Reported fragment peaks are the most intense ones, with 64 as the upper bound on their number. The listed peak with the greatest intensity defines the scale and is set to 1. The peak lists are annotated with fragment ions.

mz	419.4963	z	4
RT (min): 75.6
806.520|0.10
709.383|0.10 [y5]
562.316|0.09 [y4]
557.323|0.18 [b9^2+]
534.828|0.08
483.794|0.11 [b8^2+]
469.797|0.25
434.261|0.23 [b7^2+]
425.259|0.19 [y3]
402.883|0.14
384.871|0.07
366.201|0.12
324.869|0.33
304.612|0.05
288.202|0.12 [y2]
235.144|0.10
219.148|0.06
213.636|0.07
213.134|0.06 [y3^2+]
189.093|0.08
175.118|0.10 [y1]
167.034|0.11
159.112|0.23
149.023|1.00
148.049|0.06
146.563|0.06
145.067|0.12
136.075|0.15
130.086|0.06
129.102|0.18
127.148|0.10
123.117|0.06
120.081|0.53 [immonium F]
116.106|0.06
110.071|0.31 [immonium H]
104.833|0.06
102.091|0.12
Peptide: RIRDVINVFHHLR
Estimated confidence: firm
Other candidates: nothing close
PTMs: none; Molecular formula: C75H123N27O17; Cleavages seen: 6 of 12; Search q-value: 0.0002; Protein match: Cyclin-L1 (CCNL1, Q9UK58); Residues: 145-157; Species: Homo sapiens; Neutral mass: 1673.956 Da; Stretches of unproven order: R1-N7

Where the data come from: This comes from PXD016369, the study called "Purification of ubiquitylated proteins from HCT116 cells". Sample species: Homo sapiens. Recorded for this sample: strain: HCT116; material: cells; health: colon carcinoma; treatment: untreated; dose: 0 M; time: 0 min; extract: di-Gly peptide enrichment of TUBE-captured ubiquitylated proteins. The digestion used trypsin. Acquired on Q Exactive.